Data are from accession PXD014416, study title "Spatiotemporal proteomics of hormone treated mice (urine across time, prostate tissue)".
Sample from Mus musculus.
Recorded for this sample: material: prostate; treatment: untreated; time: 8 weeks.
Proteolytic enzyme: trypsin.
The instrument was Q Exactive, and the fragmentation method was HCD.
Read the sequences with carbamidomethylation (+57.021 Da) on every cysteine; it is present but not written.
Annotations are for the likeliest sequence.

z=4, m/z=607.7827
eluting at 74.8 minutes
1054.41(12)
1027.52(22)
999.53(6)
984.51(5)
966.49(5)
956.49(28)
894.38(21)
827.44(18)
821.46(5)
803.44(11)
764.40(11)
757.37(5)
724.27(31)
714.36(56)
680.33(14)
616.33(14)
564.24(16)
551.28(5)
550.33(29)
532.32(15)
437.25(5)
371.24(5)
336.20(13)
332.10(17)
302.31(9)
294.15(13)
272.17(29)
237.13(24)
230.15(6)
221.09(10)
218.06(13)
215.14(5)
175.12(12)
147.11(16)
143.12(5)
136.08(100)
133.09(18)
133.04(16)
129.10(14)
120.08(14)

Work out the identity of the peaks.
- 147.11: y1 +K
- 564.24: y5
- 724.27: y6 +C
- 894.38: y8 +GL
- 1054.41: y9 +C
- 237.13: b2 +VH
- 336.20: b3 +V
- 437.25: b4 +T
- 550.33: b5 +L
- 821.46: b8 +PSS
- 984.51: b9 +Y
- 129.10: y1-H2O
- 532.32: b5-H2O
- 803.44: b8-H2O
- 215.14: int. TL
- 218.06: int. CG
- 221.09: int. YG
- 332.10: int. CGN
- 133.04: immonium C(cam)
- 136.08: immonium Y

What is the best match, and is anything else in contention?
- VHVTLPSSYYGAVCGLCGNMDK (confidence 99%)

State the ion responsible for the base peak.
m/z 136.08 is identified as immonium Y, representing the immonium ion of tyrosine.